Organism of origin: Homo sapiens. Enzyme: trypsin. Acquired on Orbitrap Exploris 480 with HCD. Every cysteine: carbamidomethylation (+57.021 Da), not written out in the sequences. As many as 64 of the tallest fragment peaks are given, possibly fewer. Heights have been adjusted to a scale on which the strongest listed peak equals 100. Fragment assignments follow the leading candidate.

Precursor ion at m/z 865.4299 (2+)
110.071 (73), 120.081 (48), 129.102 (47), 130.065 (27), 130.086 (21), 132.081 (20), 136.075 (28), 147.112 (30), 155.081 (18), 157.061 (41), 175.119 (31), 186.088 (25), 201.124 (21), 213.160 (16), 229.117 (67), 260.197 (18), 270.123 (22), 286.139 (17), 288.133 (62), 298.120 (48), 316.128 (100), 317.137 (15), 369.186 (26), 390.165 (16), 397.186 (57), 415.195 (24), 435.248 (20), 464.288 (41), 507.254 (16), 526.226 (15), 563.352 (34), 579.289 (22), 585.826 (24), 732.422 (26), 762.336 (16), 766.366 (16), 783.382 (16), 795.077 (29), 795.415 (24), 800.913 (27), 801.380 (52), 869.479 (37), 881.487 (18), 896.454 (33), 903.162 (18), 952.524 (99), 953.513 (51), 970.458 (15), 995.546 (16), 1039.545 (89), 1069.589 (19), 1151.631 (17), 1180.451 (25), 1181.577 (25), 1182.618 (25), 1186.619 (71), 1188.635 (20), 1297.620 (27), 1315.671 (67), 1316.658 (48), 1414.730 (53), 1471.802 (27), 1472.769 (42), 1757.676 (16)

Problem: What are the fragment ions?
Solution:
mz,ion
147.11,y1 +K
260.20,y2 +L
464.29,y4 +GF
563.35,y5 +V
952.52,y8 +PYE
1039.55,y9 +S
1186.62,y10 +F
1315.67,y11 +E
1414.73,y12 +V
800.91,y13++ +W
316.13,b2 +EW
415.20,b3 +V
129.10,y1-H2O
130.09,y1-NH3
298.12,b2-H2O
397.19,b3-H2O
526.23,b4-H2O
288.13,a2
201.12,int. VE-CO
229.12,int. VE
286.14,int. EVG
390.17,int. PYE
120.08,F immonium
136.08,Y immonium

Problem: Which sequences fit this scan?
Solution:
#1 EWVEFSPYEVGFLK: firm

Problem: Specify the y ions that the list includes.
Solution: y1, y2, y4, y5, y8, y9, y10, y11, y12 and y13.